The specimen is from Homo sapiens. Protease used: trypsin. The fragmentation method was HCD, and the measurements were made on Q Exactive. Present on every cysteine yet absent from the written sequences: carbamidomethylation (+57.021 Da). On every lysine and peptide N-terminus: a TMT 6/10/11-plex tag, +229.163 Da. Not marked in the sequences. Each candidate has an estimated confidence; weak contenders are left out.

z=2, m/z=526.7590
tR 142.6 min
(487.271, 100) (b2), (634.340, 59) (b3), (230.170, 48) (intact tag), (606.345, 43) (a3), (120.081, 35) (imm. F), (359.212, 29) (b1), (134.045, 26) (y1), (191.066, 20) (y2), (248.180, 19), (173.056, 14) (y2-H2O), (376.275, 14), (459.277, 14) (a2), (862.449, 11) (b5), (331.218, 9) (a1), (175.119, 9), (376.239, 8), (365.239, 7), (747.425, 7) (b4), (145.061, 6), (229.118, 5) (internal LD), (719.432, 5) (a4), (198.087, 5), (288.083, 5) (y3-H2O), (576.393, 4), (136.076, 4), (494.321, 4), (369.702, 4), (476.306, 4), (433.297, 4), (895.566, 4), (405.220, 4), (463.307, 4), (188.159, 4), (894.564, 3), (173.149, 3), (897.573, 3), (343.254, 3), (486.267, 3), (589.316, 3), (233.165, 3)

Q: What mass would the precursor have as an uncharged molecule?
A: 1051.503 Da; that is (m/z − 1.00728) times 2.

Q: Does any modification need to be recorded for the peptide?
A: Modifications to report: none.

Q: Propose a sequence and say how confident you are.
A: {"EQFLDGD": "high, 99%"}

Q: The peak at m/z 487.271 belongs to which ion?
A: Assignment for m/z 487.271: b2, i.e. the first 2 residues (EQ), charge 1+.

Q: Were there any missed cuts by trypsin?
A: No.